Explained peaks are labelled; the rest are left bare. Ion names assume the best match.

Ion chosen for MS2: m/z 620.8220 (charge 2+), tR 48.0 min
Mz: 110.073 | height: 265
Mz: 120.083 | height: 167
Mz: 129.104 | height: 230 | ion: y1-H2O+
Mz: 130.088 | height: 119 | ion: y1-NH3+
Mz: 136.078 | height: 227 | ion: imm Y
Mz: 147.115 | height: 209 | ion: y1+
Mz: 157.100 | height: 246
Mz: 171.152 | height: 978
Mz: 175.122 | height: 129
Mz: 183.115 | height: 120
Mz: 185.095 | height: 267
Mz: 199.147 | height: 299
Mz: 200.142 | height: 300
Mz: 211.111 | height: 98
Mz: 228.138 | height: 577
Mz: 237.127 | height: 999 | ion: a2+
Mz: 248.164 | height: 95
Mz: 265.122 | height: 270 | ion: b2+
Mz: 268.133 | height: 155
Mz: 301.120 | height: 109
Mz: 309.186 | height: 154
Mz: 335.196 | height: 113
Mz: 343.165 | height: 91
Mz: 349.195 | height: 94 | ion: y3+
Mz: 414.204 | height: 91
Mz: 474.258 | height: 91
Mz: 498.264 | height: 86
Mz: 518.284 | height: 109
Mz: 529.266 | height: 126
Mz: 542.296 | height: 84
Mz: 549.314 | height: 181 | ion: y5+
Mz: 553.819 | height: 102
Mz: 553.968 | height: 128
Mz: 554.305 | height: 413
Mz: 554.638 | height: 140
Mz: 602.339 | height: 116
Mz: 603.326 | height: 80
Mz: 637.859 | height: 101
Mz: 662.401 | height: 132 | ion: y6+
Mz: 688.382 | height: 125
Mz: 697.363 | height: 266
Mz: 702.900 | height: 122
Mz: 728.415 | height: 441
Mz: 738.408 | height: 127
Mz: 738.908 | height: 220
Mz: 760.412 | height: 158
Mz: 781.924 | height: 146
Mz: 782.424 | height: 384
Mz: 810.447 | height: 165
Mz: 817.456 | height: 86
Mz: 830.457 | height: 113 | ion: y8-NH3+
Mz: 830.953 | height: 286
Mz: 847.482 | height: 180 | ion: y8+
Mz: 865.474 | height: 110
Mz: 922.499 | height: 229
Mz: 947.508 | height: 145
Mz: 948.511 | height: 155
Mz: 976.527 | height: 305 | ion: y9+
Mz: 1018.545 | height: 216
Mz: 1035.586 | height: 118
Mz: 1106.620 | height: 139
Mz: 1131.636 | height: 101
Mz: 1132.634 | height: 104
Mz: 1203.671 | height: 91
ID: TYENAISLAMK
Assignment confidence: probable
Modified residues: none | Formula: C54H89N13O18S | Theoretical neutral mass: 1239.6169 Da | Precursor mass error: +10.1 ppm | Intensity explained: 24% | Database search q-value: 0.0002 | Protein: Glutamyl-tRNA reductase (hemA, A0A1D2KTM0) | Protein positions: 217-227 | Precursor neutral mass: 1239.629 Da | Order not shown by the fragments: T1-Y2, N4-A5, S7-L8, A9-M10
Likely co-fragmented peptide: VVPSTTAAIAHIAQYSTK (3+), giving b2+ 199.15, y2+ 248.16, y3+ 335.20, y4+ 498.26, y6+ 697.36, y7+ 810.45, y8+ 947.51, y9+ 1018.55, y10+ 1131.64

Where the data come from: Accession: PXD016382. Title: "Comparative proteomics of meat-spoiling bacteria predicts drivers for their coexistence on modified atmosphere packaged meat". Sample conditions: material: bacterial cells; medium: meat simulation medium; time: exponential growth phase. Enzymatic digestion was performed using trypsin. Note that the data were acquired on Q Exactive HF-X with HCD fragmentation.